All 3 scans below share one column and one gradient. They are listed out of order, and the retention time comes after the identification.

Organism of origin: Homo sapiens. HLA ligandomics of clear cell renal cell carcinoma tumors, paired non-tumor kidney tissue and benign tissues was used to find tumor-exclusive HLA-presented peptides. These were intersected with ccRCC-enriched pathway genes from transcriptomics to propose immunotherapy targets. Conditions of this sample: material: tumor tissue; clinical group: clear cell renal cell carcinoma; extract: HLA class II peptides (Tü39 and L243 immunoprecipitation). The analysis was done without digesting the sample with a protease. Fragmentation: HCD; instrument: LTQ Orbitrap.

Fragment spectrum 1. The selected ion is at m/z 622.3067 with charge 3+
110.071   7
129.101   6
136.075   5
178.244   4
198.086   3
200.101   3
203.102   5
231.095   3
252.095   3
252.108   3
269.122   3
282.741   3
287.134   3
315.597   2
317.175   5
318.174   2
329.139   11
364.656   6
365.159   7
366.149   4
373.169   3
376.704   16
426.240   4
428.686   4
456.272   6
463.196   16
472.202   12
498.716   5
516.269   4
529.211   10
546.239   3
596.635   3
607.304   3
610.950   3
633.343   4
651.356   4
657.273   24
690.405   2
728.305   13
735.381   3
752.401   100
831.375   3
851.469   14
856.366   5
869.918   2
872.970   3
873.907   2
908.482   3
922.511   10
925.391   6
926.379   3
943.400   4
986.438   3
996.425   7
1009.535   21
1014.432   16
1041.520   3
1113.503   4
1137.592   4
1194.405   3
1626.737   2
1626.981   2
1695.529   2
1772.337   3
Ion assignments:
110.07	imm(H)
136.08	imm(Y)
200.10	internal QA
231.10	y2-H2O
252.11	b2
269.12	internal AQS-H2O
287.13	internal AQS
329.14	b5²⁺
364.66	b6²⁺
366.15	b3
376.70	y6²⁺
426.24	y7²⁺
428.69	b7²⁺
463.20	b8-H2O²⁺
472.20	b8²⁺
498.72	b9-H2O²⁺
529.21	b4
633.34	internal PLRHE
657.27	b5
728.31	b6
735.38	y6-NH3
752.40	y6
851.47	y7
856.37	b7
922.51	y8
925.39	b8-H2O
926.38	b8-NH3
943.40	b8
986.44	a9
996.43	b9-H2O
1009.54	y9
1014.43	b9
1113.50	b10
1137.59	y10
Candidates, best first:
  HNNYQAQSAVPLRHET [99%]
Eluted at 27.9 min

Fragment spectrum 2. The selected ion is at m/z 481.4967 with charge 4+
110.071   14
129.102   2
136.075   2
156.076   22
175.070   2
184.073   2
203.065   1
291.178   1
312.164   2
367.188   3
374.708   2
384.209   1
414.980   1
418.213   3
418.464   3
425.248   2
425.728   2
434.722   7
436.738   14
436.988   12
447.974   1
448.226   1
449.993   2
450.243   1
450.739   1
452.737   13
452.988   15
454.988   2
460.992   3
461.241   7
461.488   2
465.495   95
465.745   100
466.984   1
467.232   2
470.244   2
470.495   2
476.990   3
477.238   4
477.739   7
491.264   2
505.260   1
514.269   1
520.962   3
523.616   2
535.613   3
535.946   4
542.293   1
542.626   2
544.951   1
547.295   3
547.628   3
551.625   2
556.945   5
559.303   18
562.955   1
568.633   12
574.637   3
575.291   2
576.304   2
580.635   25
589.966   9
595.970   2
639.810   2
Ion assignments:
110.07	imm(H)
136.08	imm(Y)
156.08	y1
175.07	a2
203.07	b2
291.18	y5²⁺
312.16	y3
367.19	b6²⁺
384.21	y7²⁺
425.25	y4
452.74	y15⁴⁺
452.99	y15⁴⁺ M+1
465.50	prec-CH4SO⁴⁺
465.75	prec-CH4SO⁴⁺ M+1
476.99	prec-H2O⁴⁺
477.24	prec-NH3⁴⁺
505.26	b8²⁺
514.27	y9²⁺
556.95	b14³⁺
589.97	b15³⁺
Candidates, best first:
  DSARFRYLM[Oxidation]GERLGVH [99%]
Eluted at 43.7 min

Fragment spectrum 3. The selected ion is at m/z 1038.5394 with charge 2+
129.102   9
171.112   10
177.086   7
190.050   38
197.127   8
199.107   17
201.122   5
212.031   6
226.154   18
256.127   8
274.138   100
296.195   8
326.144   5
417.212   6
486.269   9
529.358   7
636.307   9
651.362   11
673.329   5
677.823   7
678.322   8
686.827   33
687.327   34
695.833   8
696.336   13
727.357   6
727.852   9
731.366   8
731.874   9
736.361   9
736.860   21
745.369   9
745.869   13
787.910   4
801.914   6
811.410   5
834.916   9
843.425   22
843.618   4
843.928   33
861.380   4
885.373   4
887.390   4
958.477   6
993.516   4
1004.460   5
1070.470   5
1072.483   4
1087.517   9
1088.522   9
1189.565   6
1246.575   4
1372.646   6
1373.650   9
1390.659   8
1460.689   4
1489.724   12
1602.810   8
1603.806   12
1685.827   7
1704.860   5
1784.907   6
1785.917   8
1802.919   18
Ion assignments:
171.11	internal PT-CO
177.09	y2
197.13	internal VP
199.11	internal PT
201.12	internal TV
226.15	b2
256.13	y3-H2O
274.14	y3
326.14	internal PNN
486.27	b4
636.31	b11-H2O²⁺
686.83	b12-H2O²⁺
687.33	b12-NH3²⁺
695.83	b12²⁺
696.34	b12²⁺ M+1
736.36	b13-H2O²⁺
736.86	b13-NH3²⁺
745.37	b13²⁺
745.87	b13²⁺ M+1
801.91	b14²⁺
811.41	b7
843.43	b15-H2O²⁺
843.93	b15-NH3²⁺
958.48	b8
1087.52	b9
1088.52	b9 M+1
1372.65	b12-H2O
1373.65	b12-H2O M+1
1390.66	b12
1489.72	b13
1602.81	b14
1603.81	b14 M+1
1685.83	b15-H2O
1784.91	b16-H2O
1785.92	b16-NH3
1802.92	b16
Candidates, best first:
  PKPYPNNFETTTVITVPTG [99%]
Eluted at 68.1 min